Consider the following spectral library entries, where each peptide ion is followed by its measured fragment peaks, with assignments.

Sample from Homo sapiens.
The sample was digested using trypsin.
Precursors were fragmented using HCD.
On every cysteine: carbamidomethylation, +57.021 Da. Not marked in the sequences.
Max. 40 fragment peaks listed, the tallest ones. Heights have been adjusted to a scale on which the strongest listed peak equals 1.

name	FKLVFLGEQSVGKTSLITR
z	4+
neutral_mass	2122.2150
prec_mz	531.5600
peak_mz | rel. int. | Annotation
----- | ----- | -----
120.081 | 0.58 | immonium F
129.102 | 0.60 | 
159.076 | 0.11 | internal GE-CO
159.112 | 0.20 | 
175.119 | 0.19 | y1+
185.165 | 0.11 | 
186.123 | 0.31 | b3-H2O++
187.071 | 0.19 | internal GE
233.164 | 0.15 | 
276.168 | 0.37 | b2+
360.228 | 0.13 | internal LVF
369.249 | 0.16 | 
389.251 | 0.49 | b3+
391.228 | 0.13 | 
417.249 | 0.12 | internal VFLG
438.267 | 0.36 | y8++
487.802 | 0.21 | y9++
488.318 | 0.32 | b4+
502.335 | 0.24 | y4+
516.317 | 0.18 | 
522.310 | 0.11 | y10-H2O++
536.321 | 0.13 | 
577.832 | 0.12 | 
586.341 | 0.31 | y11-H2O++
586.836 | 0.58 | y11-NH3++
589.365 | 0.42 | y5+
595.347 | 0.26 | y11++
635.390 | 0.40 | b5+
670.863 | 0.11 | 
679.375 | 0.20 | y13-H2O++
679.869 | 0.23 | y13-NH3++
688.378 | 1.00 | y13++
690.413 | 0.81 | y6+
744.919 | 0.16 | y14++
748.473 | 0.15 | b6+
805.500 | 0.14 | b7+
818.507 | 0.14 | y7+
875.527 | 0.81 | y8+
974.599 | 0.16 | y9+
1061.624 | 0.14 | y10+
//
Probability correct: 98%

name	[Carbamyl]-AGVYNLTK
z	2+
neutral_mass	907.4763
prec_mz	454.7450
peak_mz | rel. int. | Annotation
----- | ----- | -----
101.072 | 0.13 | 
102.055 | 0.12 | 
104.054 | 0.07 | 
107.050 | 0.08 | 
110.072 | 0.44 | 
112.088 | 0.08 | 
115.051 | 0.35 | b1+
115.087 | 0.07 | 
120.081 | 1.00 | 
129.066 | 0.17 | 
129.103 | 0.82 | y1-H2O+
130.087 | 0.32 | y1-NH3+
136.076 | 0.64 | immonium Y
143.118 | 0.19 | 
147.113 | 0.46 | y1+
157.134 | 0.07 | 
172.072 | 0.23 | b2+
175.119 | 0.25 | 
183.112 | 0.09 | 
187.108 | 0.07 | 
199.181 | 0.12 | 
200.140 | 0.08 | 
215.139 | 0.08 | internal LT
228.183 | 0.10 | 
235.143 | 0.08 | 
243.148 | 0.13 | a3+
244.168 | 0.11 | 
248.161 | 0.28 | y2+
256.176 | 0.08 | 
278.114 | 0.31 | internal YN
361.245 | 0.15 | y3+
375.251 | 0.12 | 
391.202 | 0.09 | 
403.245 | 0.21 | 
436.337 | 0.10 | 
475.288 | 0.17 | y4+
510.270 | 0.08 | 
638.352 | 0.57 | y5+
737.418 | 0.07 | y6+
794.443 | 0.25 | y7+
//
Probability correct: 99%